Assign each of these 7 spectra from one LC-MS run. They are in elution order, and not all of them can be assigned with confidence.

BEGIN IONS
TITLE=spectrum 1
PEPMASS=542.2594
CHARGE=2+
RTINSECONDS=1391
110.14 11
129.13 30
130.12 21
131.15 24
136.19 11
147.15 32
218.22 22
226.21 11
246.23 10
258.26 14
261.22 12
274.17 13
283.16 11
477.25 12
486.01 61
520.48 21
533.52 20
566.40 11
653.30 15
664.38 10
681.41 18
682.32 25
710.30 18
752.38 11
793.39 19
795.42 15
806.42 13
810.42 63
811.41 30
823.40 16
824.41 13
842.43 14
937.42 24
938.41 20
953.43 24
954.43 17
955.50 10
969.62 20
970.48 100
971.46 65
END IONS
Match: LC[Carbamidomethyl]EDAVLNK and a sodium ion in place of a proton (+21.982 Da), position not fixed by the fragments (prob. 0.90)
Matched peaks:
- y(1)-H2O, 129.13
- y(1), 147.15
- a(2), 246.23
- y(2), 261.22
- b(2), 274.17
- y(8)(2+), 486.01
- precursor-H2O(2+), 533.52
- y(6)-NH3, 664.38
- y(6), 681.41
- a(6), 682.32
- b(6), 710.30
- y(7)-NH3, 793.39
- a(7), 795.42
- y(7), 810.42
- y(7) iso1, 811.41
- b(7), 823.40
- b(8), 937.42
- y(8)-NH3, 953.43
- y(8)-NH3 iso1, 954.43
- y(8), 970.48
- y(8) iso1, 971.46

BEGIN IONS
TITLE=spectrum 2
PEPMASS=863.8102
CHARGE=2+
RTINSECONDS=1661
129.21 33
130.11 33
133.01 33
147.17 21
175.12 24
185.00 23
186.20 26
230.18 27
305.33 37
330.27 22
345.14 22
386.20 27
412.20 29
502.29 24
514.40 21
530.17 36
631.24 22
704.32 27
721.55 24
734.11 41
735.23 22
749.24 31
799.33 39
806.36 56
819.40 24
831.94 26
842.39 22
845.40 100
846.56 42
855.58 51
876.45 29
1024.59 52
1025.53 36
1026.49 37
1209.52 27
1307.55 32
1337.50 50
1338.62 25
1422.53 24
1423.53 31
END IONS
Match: DNC[Carbamidomethyl]PC[Carbamidomethyl]SDC[Carbamidomethyl]YLDSAK with a sodium ion in place of a proton (+21.982 Da) (unlocalised) (prob. 0.90)
Matched peaks:
- y(1)-H2O, 129.21
- y(1), 147.17
- b(2), 230.18
- y(3), 305.33
- b(6), 734.11
- b(6) iso1, 735.23
- y(12)(2+), 749.24
- y(13)(2+), 806.36
- b(10), 1307.55
- y(11), 1337.50
- y(11) iso1, 1338.62
- b(11), 1422.53

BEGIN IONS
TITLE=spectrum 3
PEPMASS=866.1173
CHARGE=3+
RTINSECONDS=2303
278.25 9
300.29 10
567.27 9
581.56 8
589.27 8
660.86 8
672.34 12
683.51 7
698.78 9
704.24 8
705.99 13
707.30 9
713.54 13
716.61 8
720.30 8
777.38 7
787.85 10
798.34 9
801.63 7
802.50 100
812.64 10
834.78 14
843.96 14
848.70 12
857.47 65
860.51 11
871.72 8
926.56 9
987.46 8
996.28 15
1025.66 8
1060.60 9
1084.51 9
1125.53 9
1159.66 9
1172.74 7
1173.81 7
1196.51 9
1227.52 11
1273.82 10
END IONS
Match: YNAEKPK[Carbamidomethyl]NAIHTFVQSGSHLAAR (prob. 0.35) / other (prob. 0.65)
Matched peaks:
- b(2), 278.25
- y(3)-NH3, 300.29
- y(5), 567.27
- b(5)-NH3, 589.27
- y(13)(2+), 705.99
- y(19)(3+), 707.30
- b(13)-H2O(2+), 777.38
- y(15)(2+) or y(8), 798.34
- b(22)-H2O(3+) or b(22)-NH3(3+), 802.50
- y(9), 926.56
- y(18)(2+), 996.28
- y(10), 1025.66
- b(19)(2+), 1084.51
- y(11), 1172.74
- y(12), 1273.82

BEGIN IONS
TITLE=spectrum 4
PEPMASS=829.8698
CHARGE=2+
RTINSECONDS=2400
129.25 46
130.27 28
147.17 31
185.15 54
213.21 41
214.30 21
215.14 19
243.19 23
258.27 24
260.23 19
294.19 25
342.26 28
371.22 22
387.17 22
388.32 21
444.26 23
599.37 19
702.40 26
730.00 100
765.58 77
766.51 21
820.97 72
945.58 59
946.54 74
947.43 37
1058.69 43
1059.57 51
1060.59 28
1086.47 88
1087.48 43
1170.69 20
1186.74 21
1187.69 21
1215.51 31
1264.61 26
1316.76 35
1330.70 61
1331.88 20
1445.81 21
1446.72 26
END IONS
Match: AEKDEPGAWEETFK plus a sodium ion in place of a proton (+21.982 Da), site not determined (prob. 0.90)
Matched peaks:
- y(1), 147.17
- y(2), 294.19
- b(4), 444.26
- y(10)-H2O(2+), 599.37
- y(12)(2+), 730.00
- precursor-H2O(2+), 820.97
- y(9), 1086.47
- y(9) iso1, 1087.48
- y(10), 1215.51
- b(11), 1264.61
- y(11), 1330.70
- y(11) iso1, 1331.88

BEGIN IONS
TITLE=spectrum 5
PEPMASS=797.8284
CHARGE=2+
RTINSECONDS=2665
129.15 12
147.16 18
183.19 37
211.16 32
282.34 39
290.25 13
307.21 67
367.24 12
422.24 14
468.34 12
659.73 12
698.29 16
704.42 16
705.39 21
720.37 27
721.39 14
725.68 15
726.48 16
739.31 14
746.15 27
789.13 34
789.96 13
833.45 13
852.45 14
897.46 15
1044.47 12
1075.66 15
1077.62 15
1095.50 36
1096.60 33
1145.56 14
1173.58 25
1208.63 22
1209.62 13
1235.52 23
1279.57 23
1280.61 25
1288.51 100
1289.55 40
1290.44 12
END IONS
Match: GSNTC[Carbamidomethyl]ELIFEDC[Carbamidomethyl]K with a sodium ion in place of a proton (+21.982 Da) (unlocalised) (prob. 0.90)
Matched peaks:
- y(1)-H2O, 129.15
- y(1), 147.16
- y(2)-NH3, 290.25
- y(2), 307.21
- y(3), 422.24
- y(5), 698.29
- precursor-H2O(2+), 789.13
- b(8), 897.46
- b(9), 1044.47
- y(8), 1075.66
- a(10), 1145.56
- b(10), 1173.58
- y(9), 1235.52
- b(11), 1288.51
- b(11) iso1, 1289.55

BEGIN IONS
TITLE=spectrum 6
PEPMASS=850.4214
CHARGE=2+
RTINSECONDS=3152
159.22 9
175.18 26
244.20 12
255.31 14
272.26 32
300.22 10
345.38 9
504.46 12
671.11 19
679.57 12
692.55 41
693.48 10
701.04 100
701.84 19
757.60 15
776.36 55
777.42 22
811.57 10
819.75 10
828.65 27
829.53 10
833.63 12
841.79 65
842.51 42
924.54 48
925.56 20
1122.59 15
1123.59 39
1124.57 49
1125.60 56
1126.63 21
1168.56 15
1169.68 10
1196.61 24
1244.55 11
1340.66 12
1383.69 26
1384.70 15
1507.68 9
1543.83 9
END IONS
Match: WLPQNDLLGHPMTR and a sodium ion in place of a proton (+21.982 Da), position not fixed by the fragments (prob. 0.40) / other (prob. 0.60)
Matched peaks:
- y(1), 175.18
- a(2), 272.26
- b(2), 300.22
- y(4), 504.46
- y(12)(2+), 701.04
- y(13)(2+), 757.60
- b(6), 776.36
- b(6) iso1, 777.42
- y(7), 811.57
- precursor-H2O(2+), 841.79
- y(8), 924.54
- y(8) iso1, 925.56
- b(10), 1196.61
- y(12)-NH3, 1383.69
- y(12)-NH3 iso1, 1384.70
- b(13)-H2O, 1507.68

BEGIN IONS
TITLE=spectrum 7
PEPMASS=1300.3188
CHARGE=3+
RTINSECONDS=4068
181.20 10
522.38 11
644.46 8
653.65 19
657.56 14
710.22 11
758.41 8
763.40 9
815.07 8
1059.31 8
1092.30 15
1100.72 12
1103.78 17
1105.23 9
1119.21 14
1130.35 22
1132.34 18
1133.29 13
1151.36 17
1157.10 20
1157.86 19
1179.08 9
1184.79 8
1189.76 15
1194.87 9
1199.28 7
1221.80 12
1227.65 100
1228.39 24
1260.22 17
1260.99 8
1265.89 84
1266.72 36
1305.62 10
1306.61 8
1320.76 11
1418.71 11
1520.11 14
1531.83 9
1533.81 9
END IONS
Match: DPNPMH[Carbamidomethyl]IDATFNIIGPGIVLSNPDRPC[Carbamidomethyl]HQIDLFK (prob. 0.20) / DPNPM[Carbamidomethyl]HIDATFNIIGPGIVLSNPDRPC[Carbamidomethyl]HQIDLFK (prob. 0.10) / other (prob. 0.70)
Same sequence; the site is what is uncertain.
Matched peaks, taking the likeliest candidate:
- y(4), 522.38
- y(10)(2+), 657.56
- y(6), 763.40
- y(19)(2+), 1103.78
- y(20)(2+), 1132.34

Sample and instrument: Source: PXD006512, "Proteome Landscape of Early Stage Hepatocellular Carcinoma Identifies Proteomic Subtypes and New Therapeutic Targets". Species: Homo sapiens. Tissue lysed in T-PER, FASP tryptic digestion, high-pH reversed-phase tip fractionation into 6 fractions; nanoLC (C18, 78 min gradient) on Orbitrap Fusion, label-free DDA with HCD and ion-trap MS2. Proteins were subjected to digestion with trypsin. The fragmentation method was HCD, and the measurements were made on Orbitrap Fusion. Fragment tolerance: 0.5 m/z.